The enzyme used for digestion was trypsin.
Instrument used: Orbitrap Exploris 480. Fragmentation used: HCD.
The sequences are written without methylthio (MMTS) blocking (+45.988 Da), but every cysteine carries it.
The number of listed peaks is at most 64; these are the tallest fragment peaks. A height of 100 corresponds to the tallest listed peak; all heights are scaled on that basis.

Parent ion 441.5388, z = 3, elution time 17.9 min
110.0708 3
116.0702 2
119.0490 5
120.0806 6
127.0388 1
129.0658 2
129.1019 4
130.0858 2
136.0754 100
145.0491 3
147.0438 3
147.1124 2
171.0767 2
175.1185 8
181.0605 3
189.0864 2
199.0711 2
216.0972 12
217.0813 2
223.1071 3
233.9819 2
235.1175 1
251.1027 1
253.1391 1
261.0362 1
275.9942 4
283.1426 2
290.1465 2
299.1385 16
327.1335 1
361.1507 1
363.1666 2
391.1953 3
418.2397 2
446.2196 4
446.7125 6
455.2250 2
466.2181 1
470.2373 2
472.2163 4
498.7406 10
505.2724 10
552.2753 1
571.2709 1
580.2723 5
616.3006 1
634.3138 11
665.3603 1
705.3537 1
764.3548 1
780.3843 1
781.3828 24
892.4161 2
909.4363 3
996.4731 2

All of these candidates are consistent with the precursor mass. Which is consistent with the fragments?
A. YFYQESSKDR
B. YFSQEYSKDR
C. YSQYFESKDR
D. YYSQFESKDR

Option: D; peptide: YYSQFESKDR. Tally of matched b and y ions: 6 for A, 6 for B, 10 for C and 14 for D.

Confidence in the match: almost certain, 99%
Peak identities:
- 136.0754: Y immonium
- 781.3828: y6
- 299.1385: a2
- 216.0972: int(SQ)
- 634.3138: y5
- 505.2724: y4
- 498.7406: y8^2+
- 175.1185: y1
- 446.7125: y7-17^2+
- 120.0806: F immonium
- 580.2723: y9^2+
- 446.2196: y7-18^2+
- 223.1071: int(YS-28)
- 391.1953: y6^2+
- 909.4363: y7
- 996.4731: y8
- 199.0711: int(ES-18)
- 290.1465: y2
- 363.1666: int(SQF)
- 455.2250: y7^2+
- 892.4161: y7-17
- 189.0864: int(ES-28)
- 418.2397: y3
- 217.0813: int(ES)
- 764.3548: y6-17
- 616.3006: y5-18
- 251.1027: int(YS)
- 327.1335: b2
- 253.1391: y4^2+
- 571.2709: y9-18^2+